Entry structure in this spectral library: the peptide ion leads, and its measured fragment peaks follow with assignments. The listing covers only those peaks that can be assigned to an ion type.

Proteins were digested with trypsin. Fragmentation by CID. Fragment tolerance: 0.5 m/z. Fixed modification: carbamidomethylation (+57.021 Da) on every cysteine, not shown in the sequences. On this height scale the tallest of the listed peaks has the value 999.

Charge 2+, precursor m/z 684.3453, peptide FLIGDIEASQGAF
261.12 : 182 = b2
374.23 : 176 = b3
509.17 : 478 = y5
580.24 : 490 = y6
659.30 : 711 = b6
660.27 : 182 = b6+i
675.50 : 746 = precursor-H2O²⁺
709.28 : 585 = y7
710.32 : 165 = y7+i
788.38 : 547 = b7
789.36 : 150 = b7+i
822.28 : 185 = y8
859.42 : 999 = b8
860.41 : 242 = b8+i
946.41 : 245 = b9
994.44 : 439 = y10
1074.52 : 424 = b10
1131.48 : 208 = b11
1202.54 : 752 = b12
Est. probability: 0.99